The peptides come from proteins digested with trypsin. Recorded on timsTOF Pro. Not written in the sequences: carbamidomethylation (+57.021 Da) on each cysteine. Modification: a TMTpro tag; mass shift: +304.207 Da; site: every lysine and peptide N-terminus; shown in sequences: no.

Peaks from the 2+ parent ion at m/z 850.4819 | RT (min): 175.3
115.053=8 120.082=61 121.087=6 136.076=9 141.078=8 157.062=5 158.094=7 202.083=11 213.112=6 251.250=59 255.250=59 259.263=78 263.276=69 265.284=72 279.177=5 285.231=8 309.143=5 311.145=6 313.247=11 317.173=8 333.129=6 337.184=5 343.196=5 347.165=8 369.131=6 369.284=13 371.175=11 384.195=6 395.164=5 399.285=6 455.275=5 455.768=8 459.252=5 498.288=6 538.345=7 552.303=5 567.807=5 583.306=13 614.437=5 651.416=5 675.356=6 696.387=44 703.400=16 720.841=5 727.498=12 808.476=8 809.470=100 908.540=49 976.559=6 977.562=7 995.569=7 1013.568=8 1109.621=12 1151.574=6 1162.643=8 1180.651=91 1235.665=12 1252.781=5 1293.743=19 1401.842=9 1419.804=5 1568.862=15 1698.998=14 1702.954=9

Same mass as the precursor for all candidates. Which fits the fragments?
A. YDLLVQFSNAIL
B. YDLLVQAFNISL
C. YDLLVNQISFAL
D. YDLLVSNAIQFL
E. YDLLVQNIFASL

D; YDLLVSNAIQFL. Matched b and y ions per candidate: 5 for A, 5 for B, 5 for C, 9 for D and 5 for E.

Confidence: 0.99
Fragment matches: 809.470 -> b4, 1180.651 -> b8, 120.082 -> immonium F, 908.540 -> b5, 696.387 -> b3, 1293.743 -> b9, 1568.862 -> b11, 583.306 -> b2, 1109.621 -> b7, 136.076 -> immonium Y, 1162.643 -> b8-H2O, 995.569 -> b6, 977.562 -> b6-H2O, 121.087 -> immonium F 13C